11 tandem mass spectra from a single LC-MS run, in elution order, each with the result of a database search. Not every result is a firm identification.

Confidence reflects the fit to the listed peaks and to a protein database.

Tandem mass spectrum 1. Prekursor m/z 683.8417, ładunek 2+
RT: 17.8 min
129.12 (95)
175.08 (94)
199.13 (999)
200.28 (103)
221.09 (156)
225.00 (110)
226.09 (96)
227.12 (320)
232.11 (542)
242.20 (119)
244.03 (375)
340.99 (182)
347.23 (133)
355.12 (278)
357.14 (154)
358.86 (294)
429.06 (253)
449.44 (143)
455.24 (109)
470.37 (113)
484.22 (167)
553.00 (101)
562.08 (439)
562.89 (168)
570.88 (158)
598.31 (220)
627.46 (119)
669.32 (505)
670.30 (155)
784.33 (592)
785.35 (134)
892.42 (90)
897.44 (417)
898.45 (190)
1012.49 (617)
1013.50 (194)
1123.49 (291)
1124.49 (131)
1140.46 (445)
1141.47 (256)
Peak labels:
y1 175.08
y2 232.11
y3 347.23
y4 484.22
y5 598.31
y6 669.32
y7 784.33
y8 897.44
y8^2+ 449.44
y9 1012.49
y10 1140.46
y10^2+ 570.88
y11^2+ 627.46
b2 227.12
b3 355.12
b4 470.37
y10-NH3 1123.49
a2 199.13
y6 13C 670.30
y7 13C 785.35
y8 13C 898.45
y9 13C 1013.50
y10-NH3 13C 1124.49
y10 13C 1141.47
First choice: LIQN(deam)LDANHDGR (firm, 99%)
Share of listed intensity explained: 72% | Backbone bonds with an ion: 11 of 11

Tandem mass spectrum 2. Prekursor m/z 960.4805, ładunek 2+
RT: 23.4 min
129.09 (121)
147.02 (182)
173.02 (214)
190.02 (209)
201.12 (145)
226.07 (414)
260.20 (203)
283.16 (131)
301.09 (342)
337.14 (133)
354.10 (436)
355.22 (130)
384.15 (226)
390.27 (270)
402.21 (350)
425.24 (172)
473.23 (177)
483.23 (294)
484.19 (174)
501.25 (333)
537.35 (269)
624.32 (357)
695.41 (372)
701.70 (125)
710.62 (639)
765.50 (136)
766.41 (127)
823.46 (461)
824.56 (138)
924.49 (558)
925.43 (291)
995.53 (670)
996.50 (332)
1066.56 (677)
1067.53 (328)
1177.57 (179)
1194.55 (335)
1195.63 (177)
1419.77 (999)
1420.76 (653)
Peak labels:
y1 147.02
y2 260.20
y5 537.35
y6 624.32
y7 695.41
y8 766.41
y9 823.46
y10 924.49
y11 995.53
y12 1066.56
y13 1194.55
y15 1419.77
y15^2+ 710.62
b2 201.12
b5 501.25
b9 925.43
y1-H2O 129.09
y13-NH3 1177.57
y16-H2O^2+ 765.50
b5-H2O 483.23
a2 173.02
a5 473.23
y9 13C 824.56
y12 13C 1067.53
y13 13C 1195.63
y15 13C 1420.76
First choice: VTN(deam)GQPQQAATGAASGGYIK (good, 90%) / VTNGQ(deam)PQQAATGAASGGYIK (speculative, 5%)
Same sequence; the site is what is uncertain.
Share of listed intensity explained: 72% | Backbone bonds with an ion: 13 of 19 | Protein match: Synaptosomal-associated protein (SNAP23, A0A287AHK8)

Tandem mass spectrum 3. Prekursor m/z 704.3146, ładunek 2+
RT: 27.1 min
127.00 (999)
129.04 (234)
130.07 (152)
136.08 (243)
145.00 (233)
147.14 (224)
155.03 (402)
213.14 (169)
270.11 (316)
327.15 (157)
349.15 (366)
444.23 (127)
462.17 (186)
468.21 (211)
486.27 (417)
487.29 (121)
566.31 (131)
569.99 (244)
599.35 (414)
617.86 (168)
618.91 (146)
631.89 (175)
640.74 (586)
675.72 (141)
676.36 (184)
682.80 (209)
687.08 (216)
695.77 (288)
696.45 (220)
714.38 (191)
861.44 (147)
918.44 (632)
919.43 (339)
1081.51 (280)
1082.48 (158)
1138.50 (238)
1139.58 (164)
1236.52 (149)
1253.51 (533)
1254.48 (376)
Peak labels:
y1 147.14
y3 349.15
y4 486.27
y5 599.35
y6 714.38
y7 861.44
y8 918.44
y9 1081.51
y10 1138.50
y10^2+ 569.99
y11 1253.51
y12^2+ 675.72
b2 155.03
b3 270.11
b4 327.15
y1-H2O 129.04
y4-H2O 468.21
y11-NH3 1236.52
a2 127.00
a5 462.17
imm Y 136.08
y4 13C 487.29
y8 13C 919.43
y9 13C 1082.48
y10 13C 1139.58
y11 13C 1254.48
First choice: GPN(deam)GYGFN(deam)LHSDK (firm, 99%)
Share of listed intensity explained: 72% | Backbone bonds with an ion: 11 of 12

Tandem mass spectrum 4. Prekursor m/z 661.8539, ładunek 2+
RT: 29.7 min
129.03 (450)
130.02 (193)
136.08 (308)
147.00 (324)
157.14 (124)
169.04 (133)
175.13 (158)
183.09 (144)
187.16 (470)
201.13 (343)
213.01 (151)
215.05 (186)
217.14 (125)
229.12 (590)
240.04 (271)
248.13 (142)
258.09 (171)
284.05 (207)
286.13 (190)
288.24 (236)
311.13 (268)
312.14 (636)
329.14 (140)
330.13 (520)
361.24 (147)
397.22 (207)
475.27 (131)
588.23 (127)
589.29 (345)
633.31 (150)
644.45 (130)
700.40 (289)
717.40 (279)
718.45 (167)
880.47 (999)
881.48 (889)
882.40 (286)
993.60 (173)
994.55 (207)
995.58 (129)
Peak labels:
y1 147.00
y2 248.13
y3 361.24
y4 475.27
y5 589.29
y6 717.40
y7 880.47
y8 993.60
b2 229.12
b3 330.13
y1-H2O 129.03
y6-NH3 700.40
b3-H2O 312.14
b5-H2O 588.23
a2 201.13
imm Y 136.08
y6 13C 718.45
First choice: LN(deam)TIYQNNLTK (firm, 99%)
Share of listed intensity explained: 54% | Backbone bonds with an ion: 9 of 10

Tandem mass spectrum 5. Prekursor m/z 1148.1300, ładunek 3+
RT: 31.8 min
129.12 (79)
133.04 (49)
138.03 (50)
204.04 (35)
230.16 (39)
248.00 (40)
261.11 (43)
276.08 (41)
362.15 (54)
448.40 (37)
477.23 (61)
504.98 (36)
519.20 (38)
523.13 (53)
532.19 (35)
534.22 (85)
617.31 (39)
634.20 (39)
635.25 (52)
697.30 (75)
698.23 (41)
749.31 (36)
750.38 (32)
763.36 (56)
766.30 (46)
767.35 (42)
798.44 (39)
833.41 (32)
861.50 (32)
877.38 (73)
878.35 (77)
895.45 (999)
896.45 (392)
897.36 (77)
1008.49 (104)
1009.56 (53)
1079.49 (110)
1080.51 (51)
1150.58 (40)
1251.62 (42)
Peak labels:
y2 261.11
y3 362.15
y4 477.23
y6 697.30
y7 798.44
y8 895.45
y8^2+ 448.40
y9 1008.49
y10 1079.49
y11 1150.58
y12 1251.62
b2 230.16
b5 634.20
b6 763.36
y1-H2O 129.12
y8-H2O 877.38
y6 13C 698.23
y8 13C 896.45
y9 13C 1009.56
y10 13C 1080.51
First choice: TKDC(cam)EEC(cam)TC(cam)GQDAISC(cam)C(cam)N(deam)TAAIPTGYDTNK picked at isotope +1 (good, 90%)
Share of listed intensity explained: 72% | Backbone bonds with an ion: 13 of 29

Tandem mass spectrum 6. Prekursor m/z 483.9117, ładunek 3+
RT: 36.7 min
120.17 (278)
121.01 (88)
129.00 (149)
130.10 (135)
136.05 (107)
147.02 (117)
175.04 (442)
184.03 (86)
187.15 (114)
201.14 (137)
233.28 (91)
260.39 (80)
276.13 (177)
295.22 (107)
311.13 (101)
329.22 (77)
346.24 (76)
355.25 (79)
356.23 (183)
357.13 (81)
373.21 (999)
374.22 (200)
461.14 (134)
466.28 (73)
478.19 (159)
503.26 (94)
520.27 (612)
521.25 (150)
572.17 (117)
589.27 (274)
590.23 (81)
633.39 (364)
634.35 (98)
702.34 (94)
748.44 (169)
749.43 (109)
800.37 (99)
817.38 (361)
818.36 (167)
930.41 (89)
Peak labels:
y1 175.04
y2 276.13
y3 373.21
y3^2+ 187.15
y4 520.27
y5 633.39
y6 748.44
b4 461.14
b5 589.27
b5^2+ 295.22
b6 702.34
b7 817.38
b8 930.41
y3-H2O 355.25
y3-NH3 356.23
y4-NH3 503.26
b5-NH3 572.17
parent-H2O^3+ 478.19
imm F 120.17
y3 13C 374.22
y4 13C 521.25
b5 13C 590.23
y5 13C 634.35
b7 13C 818.36
First choice: KN(deam)C(cam)GQLDIFPTR (good, 95%)
Share of listed intensity explained: 78% | Backbone bonds with an ion: 8 of 11 | Protein match: Mucin 1 (Muc1, A0A8B6PI35)

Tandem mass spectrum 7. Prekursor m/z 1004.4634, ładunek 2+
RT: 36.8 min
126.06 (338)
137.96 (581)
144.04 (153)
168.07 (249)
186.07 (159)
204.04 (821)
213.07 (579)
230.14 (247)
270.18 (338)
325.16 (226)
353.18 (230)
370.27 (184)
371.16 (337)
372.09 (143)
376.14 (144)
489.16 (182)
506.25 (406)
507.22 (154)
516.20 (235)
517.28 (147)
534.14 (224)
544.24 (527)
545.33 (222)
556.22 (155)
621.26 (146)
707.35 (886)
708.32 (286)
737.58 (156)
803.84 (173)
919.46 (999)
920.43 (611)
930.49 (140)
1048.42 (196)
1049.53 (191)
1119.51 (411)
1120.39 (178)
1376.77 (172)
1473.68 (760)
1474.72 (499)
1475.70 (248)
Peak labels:
y5 544.24
y6 707.35
y8 919.46
y9 1048.42
y10 1119.51
y13 1376.77
y14 1473.68
y14^2+ 737.58
b4 371.16
b5 534.14
b4-H2O 353.18
b5-H2O 516.20
a5 506.25
y5 13C 545.33
y6 13C 708.32
y8 13C 920.43
y10 13C 1120.39
y14 13C 1474.72
First choice: TGPDYPGSLAEPDYPGSQR picked at isotope +1 (good, 90%)
Share of listed intensity explained: 56% | Backbone bonds with an ion: 8 of 18

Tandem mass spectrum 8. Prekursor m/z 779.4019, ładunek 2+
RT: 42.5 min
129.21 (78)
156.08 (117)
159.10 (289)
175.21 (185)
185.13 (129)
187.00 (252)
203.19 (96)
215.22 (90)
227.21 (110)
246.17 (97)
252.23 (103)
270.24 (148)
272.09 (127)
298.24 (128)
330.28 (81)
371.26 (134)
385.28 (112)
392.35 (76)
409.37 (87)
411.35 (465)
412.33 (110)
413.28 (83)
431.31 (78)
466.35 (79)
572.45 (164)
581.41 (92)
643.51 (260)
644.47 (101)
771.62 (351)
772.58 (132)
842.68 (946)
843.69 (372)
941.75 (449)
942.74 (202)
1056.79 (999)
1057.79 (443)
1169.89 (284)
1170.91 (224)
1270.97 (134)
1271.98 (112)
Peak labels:
y1 175.21
y2 246.17
y3 409.37
y4 572.45
y5 643.51
y6 771.62
y7 842.68
y8 941.75
y9 1056.79
y10 1169.89
y11 1270.97
y3-NH3 392.35
b3-H2O 270.24
b4-H2O 371.26
y5 13C 644.47
y6 13C 772.58
y7 13C 843.69
y8 13C 942.74
y9 13C 1057.79
y10 13C 1170.91
y11 13C 1271.98
First choice: VSTTLN(deam)VAQAYYAR (fair, 80%) / VSTTLNVAQ(deam)AYYAR (speculative, 15%)
Same sequence; the site is what is uncertain.

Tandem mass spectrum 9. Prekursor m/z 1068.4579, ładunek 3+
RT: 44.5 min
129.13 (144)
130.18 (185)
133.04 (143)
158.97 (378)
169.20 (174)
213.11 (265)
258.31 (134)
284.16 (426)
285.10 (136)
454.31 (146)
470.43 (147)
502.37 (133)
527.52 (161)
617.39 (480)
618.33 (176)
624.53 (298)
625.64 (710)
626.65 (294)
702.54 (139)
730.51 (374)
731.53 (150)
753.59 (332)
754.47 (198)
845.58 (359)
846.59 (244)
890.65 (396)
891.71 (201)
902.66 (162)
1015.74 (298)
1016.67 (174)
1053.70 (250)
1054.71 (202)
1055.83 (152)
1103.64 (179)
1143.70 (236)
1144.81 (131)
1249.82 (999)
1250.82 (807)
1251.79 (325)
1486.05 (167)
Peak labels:
y5 624.53
y6 753.59
y7 890.65
y8 1053.70
y8^2+ 527.52
y10 1249.82
y10^2+ 625.64
b4 502.37
b5 617.39
b6 730.51
b7 845.58
b8 902.66
b9 1015.74
b10 1143.70
y2-H2O 258.31
a6 702.54
b5 13C 618.33
b6 13C 731.53
y6 13C 754.47
b7 13C 846.59
y7 13C 891.71
b9 13C 1016.67
y8 13C 1054.71
b10 13C 1144.81
y10 13C 1250.82
First choice: GFC(cam)HDLN(deam)GIQGGNNPDAWPVYHEGC(cam)MEK (good, 95%)
Share of listed intensity explained: 70% | Backbone bonds with an ion: 12 of 27

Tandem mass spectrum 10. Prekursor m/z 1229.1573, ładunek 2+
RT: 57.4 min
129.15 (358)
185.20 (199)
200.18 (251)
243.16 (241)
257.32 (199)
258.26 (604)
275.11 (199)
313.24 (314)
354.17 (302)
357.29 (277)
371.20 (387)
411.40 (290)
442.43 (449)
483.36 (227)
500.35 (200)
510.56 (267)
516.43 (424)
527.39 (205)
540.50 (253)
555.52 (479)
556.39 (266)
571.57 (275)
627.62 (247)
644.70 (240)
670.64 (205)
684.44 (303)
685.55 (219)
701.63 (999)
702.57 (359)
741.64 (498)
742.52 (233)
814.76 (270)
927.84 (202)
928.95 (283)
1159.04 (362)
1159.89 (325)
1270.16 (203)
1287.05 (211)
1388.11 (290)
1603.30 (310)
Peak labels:
y2 275.11
y4 516.43
y5 644.70
y6 701.63
y7 814.76
y8 927.84
y11 1159.04
y12 1287.05
y13 1388.11
y15 1603.30
b2 185.20
b3 313.24
b4 442.43
b5 555.52
b6 684.44
b7 741.64
y2-H2O 257.32
y5-NH3 627.62
a5 527.39
y6 13C 702.57
b7 13C 742.52
y11 13C 1159.89
First choice: LAQELEGLSQTQGSSLLGQQLQK picked at isotope +1 (firm, 99%)
Share of listed intensity explained: 59% | Backbone bonds with an ion: 16 of 22

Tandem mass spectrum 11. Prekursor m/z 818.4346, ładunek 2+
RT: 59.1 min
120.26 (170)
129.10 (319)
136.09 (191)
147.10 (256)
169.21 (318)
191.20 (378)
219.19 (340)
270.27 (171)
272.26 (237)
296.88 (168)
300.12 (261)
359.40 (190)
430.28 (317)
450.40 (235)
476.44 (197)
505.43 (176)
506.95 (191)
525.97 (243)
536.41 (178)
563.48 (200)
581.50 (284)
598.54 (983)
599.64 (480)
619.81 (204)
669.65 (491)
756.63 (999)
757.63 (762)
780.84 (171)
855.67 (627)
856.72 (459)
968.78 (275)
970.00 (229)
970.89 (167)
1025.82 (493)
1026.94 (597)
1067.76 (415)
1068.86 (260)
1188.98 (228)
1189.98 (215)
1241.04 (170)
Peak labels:
y6 598.54
y7 669.65
y8 756.63
y9 855.67
y10 968.78
y11 1025.82
y12 1188.98
b2 219.19
y6-NH3 581.50
a2 191.20
y6 13C 599.64
y12 13C 1189.98
First choice: FALDYGLVSAPPTGAR picked at isotope +1 (firm, 99%)
Share of listed intensity explained: 44% | Backbone bonds with an ion: 8 of 15

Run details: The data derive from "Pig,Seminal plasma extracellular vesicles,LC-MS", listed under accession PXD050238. The sample is from Sus scrofa domesticus. The sample: strain: Yorkshire; material: seminal plasma extracellular vesicles; extract: ultracentrifugation-isolated vesicles, urea lysis, FASP trypsin digest. Protein cleavage by trypsin. Spectra were acquired by HCD fragmentation; the instrument was Orbitrap Fusion. Fragment m/z values are accurate only to about 0.5.